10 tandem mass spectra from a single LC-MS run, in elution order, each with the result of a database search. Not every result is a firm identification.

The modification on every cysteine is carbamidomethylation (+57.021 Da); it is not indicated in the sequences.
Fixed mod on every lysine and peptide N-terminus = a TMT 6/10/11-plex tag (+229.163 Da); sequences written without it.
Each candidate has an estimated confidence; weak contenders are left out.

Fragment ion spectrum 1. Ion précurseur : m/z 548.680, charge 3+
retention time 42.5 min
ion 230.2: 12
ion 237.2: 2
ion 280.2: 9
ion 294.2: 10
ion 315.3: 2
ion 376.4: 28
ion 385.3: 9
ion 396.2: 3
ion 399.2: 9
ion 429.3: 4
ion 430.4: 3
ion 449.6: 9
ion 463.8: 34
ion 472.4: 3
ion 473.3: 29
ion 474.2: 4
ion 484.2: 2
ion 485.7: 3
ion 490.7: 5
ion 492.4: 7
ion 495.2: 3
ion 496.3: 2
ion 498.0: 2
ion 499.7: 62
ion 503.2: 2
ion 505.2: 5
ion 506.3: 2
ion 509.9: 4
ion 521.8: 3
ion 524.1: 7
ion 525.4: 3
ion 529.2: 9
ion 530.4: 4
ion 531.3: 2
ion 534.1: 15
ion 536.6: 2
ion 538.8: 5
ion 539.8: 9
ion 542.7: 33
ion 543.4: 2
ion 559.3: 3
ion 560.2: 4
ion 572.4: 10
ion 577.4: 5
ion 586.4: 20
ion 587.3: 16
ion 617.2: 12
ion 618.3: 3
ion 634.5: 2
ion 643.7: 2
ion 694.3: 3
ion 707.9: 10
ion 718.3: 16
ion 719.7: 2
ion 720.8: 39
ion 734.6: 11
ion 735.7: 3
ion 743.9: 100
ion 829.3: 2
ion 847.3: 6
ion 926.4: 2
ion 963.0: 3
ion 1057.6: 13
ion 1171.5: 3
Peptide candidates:
* KPIETGSPK | confident
Mods: only the fixed ones
Share of listed intensity explained: 33%
Assigned peaks:
- y1, 376.4
- y2, 473.3
- y2^2+, 237.2
- y3, 560.2
- y4, 617.2
- y5, 718.3
- y8, 1057.6
- y8^2+, 529.2
- b1^2+, 294.2
- b3^2+, 399.2
- b4, 926.4
- b4^2+, 463.8
- b7, 1171.5
- b7^2+, 586.4
- b6-H2O^2+ or b6-NH3^2+, 534.1
- y2 13C, 474.2
- y4 13C, 618.3

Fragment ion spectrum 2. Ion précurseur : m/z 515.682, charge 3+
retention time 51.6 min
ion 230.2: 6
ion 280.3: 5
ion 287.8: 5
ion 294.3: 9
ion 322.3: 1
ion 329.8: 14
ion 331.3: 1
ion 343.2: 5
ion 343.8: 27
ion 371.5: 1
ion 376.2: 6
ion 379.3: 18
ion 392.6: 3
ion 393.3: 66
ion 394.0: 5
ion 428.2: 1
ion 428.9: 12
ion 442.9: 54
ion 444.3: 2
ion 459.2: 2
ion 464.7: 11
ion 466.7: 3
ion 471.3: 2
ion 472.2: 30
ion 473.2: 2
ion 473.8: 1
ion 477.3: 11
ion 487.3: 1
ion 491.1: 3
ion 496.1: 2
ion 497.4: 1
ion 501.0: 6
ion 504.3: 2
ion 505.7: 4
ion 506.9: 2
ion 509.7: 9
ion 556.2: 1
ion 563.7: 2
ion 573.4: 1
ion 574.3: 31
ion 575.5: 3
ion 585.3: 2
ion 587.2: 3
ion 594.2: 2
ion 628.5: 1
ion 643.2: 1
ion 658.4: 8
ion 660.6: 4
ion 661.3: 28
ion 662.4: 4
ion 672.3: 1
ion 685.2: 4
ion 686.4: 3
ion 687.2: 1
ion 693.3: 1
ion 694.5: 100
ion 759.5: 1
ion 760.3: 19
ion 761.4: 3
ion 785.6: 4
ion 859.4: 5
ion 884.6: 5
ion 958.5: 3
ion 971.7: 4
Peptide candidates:
* KVVVSPTK | confident
Mods: only the fixed ones
Share of listed intensity explained: 53%
Assigned peaks:
- y1, 376.2
- y2, 477.3
- y3, 574.3
- y3^2+, 287.8
- y4, 661.3
- y5, 760.3
- y6, 859.4
- y7, 958.5
- b1, 587.2
- b1^2+, 294.3
- b2^2+, 343.8
- b3, 785.6
- b3^2+, 393.3
- b4, 884.6
- b4^2+, 442.9
- b5, 971.7
- b7^2+, 585.3
- a2, 658.4
- parent-H2O^3+, 509.7
- y3 13C, 575.5
- y4 13C, 662.4
- y5 13C, 761.4

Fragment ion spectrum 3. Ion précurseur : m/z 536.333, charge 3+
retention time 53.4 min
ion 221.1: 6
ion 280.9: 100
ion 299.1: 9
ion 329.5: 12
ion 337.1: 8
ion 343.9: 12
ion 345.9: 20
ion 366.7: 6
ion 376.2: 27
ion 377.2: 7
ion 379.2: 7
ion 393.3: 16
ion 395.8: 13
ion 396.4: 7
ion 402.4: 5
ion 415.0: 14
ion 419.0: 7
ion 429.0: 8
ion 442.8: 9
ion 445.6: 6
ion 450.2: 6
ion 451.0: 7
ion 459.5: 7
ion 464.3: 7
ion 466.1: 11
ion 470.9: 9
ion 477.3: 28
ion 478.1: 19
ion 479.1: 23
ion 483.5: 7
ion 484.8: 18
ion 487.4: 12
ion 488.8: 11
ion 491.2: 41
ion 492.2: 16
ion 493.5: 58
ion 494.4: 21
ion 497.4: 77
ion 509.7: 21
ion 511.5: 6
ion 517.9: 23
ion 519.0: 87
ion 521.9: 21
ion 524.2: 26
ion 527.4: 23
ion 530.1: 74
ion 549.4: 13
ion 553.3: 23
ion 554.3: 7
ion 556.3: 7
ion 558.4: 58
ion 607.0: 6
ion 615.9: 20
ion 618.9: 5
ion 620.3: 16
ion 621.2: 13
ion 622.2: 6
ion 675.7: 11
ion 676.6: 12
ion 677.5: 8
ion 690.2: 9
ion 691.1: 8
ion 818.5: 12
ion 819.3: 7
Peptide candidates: unidentified

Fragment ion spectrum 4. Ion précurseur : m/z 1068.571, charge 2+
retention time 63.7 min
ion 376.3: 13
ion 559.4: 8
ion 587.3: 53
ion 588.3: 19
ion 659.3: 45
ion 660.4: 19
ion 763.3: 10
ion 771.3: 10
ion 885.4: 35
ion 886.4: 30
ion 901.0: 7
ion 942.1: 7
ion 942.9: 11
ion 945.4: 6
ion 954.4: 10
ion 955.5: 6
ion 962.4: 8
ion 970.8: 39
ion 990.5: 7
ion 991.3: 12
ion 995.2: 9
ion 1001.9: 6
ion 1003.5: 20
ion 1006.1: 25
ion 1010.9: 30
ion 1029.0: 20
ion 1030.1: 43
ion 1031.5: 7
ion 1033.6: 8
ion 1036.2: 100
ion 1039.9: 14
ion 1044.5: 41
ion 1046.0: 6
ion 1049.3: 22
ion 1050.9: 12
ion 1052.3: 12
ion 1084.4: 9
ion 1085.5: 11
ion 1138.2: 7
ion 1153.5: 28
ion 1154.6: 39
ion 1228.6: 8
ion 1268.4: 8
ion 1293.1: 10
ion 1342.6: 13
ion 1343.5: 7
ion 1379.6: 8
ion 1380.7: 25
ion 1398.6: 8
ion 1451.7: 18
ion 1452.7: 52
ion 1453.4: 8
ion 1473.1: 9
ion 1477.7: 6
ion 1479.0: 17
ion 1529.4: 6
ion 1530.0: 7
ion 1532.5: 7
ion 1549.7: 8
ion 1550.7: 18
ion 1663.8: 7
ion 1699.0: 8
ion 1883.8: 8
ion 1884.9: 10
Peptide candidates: unidentified

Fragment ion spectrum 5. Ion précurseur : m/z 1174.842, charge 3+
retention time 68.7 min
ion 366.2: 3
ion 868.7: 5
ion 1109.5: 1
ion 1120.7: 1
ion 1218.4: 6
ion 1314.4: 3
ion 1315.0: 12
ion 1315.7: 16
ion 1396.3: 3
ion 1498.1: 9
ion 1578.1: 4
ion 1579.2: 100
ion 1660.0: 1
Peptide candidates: unidentified

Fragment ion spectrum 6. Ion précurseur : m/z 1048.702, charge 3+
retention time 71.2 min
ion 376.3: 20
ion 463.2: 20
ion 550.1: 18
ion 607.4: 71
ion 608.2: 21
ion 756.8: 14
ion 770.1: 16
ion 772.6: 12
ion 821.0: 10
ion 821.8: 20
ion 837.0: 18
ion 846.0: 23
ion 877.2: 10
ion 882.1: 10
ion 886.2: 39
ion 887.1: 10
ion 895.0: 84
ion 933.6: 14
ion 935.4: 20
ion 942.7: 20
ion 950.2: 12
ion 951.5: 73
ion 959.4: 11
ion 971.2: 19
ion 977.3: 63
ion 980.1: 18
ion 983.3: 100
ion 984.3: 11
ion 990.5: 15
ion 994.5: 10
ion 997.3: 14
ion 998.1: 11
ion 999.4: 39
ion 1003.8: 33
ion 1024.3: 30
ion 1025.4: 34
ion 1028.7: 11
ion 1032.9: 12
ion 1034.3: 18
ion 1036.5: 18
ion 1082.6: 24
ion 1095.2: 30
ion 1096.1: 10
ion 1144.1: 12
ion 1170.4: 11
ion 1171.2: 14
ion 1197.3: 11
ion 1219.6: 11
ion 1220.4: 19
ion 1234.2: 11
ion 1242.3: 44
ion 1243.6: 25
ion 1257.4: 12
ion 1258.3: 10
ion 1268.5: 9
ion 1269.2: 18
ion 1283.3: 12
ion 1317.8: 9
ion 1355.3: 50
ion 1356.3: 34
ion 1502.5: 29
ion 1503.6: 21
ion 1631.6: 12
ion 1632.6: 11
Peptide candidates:
* KALSEFGSKIILLKPIIK | doubtful
Assigned peaks:
- y1, 376.3
- y10^2+, 933.6
- y11^2+, 977.3
- y14^2+, 1144.1
- b16^3+, 886.2

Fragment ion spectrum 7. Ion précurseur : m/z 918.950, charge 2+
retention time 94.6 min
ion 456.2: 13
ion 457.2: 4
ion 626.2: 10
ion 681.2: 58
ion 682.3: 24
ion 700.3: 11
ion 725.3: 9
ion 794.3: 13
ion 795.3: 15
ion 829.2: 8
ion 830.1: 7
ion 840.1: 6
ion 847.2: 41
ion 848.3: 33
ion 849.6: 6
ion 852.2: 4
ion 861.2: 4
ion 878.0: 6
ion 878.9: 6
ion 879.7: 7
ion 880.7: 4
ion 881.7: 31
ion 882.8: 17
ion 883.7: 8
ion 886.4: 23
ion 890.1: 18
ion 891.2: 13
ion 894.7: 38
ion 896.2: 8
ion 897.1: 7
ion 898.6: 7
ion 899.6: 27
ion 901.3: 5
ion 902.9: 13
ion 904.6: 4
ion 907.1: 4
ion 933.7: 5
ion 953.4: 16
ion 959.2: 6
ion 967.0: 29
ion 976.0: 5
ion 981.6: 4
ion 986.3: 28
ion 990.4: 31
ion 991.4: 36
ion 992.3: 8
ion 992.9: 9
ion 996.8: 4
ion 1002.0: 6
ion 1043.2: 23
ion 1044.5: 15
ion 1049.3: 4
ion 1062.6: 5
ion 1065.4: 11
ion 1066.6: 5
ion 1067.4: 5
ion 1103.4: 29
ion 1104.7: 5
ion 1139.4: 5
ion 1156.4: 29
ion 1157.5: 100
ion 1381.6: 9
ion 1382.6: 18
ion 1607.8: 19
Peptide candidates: none found

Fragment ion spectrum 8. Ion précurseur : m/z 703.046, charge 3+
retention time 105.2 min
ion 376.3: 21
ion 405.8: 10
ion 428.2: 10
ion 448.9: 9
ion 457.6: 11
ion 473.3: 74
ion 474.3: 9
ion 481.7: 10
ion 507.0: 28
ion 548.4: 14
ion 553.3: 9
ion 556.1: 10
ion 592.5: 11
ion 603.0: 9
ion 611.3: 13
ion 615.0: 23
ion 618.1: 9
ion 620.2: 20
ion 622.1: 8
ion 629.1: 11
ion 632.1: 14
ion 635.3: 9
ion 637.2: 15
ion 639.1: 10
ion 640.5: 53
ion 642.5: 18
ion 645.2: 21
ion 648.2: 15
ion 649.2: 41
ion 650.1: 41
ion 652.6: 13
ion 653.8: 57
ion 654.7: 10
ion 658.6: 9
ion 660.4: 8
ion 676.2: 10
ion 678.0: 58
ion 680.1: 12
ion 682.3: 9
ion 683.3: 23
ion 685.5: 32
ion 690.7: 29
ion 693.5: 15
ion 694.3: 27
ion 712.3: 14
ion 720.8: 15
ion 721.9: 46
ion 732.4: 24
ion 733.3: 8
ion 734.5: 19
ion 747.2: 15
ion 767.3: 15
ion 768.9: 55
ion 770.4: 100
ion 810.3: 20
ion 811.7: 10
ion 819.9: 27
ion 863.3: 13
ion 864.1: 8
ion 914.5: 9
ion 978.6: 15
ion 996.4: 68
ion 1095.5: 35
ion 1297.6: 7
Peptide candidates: unassigned

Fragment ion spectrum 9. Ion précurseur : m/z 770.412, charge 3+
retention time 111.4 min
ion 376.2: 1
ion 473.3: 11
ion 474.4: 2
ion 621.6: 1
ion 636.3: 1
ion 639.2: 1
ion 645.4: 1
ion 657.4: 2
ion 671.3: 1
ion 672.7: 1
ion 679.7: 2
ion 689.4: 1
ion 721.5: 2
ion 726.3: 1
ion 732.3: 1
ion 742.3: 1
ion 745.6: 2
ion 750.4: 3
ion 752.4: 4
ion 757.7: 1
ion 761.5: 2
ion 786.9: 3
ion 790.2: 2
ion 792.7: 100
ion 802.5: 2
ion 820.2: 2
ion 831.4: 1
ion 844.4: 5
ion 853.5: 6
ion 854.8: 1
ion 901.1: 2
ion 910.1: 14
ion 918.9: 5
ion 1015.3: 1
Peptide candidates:
* GPS[Phospho]PSLLNTISLDTMPK | tentative
* GPSPS[Phospho]LLNTISLDTMPK | doubtful
* GPSPSLLNT[Phospho]ISLDTMPK | doubtful
* GPSPSLLNTIS[Phospho]LDTMPK | doubtful
Positional isomers that this scan does not fully resolve.
Assigned peaks under the best match:
- y2, 473.3
- b14^2+, 853.5
- b6-H3PO4, 750.4
- b14-H2O^2+, 844.4
- b15-H2O^2+, 910.1
- y2 13C, 474.4

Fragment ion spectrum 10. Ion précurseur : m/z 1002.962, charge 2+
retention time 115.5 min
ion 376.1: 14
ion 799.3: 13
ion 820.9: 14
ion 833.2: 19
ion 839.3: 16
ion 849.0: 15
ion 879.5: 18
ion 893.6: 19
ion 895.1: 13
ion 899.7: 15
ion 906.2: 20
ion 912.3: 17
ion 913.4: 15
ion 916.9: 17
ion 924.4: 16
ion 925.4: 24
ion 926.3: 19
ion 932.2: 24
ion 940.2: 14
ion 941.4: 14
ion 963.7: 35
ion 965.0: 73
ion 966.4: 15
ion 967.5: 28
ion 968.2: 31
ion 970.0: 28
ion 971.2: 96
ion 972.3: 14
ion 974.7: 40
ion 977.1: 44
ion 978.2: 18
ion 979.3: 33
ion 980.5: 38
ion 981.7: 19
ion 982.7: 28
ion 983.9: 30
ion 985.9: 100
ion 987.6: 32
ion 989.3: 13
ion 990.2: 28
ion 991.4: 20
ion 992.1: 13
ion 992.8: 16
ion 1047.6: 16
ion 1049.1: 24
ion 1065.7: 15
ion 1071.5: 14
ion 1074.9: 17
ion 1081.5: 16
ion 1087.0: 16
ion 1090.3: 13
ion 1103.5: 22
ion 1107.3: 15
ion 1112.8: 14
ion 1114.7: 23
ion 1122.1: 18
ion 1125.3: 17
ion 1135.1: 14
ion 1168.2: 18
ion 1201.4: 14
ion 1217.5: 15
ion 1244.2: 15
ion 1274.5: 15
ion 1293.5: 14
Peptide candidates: no confident match

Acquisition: The origin of the sample is Homo sapiens. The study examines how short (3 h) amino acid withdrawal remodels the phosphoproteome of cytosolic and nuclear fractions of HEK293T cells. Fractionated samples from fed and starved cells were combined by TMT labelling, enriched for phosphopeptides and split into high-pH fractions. Sample conditions: strain: HEK293T; material: cells; extract: phosphopeptide enrichment (Fe-NTA); fraction: 1. The proteins underwent trypsin digestion. Spectra were recorded on Orbitrap Fusion Lumos using CID fragmentation. Expect fragment mass errors of up to 0.5 m/z.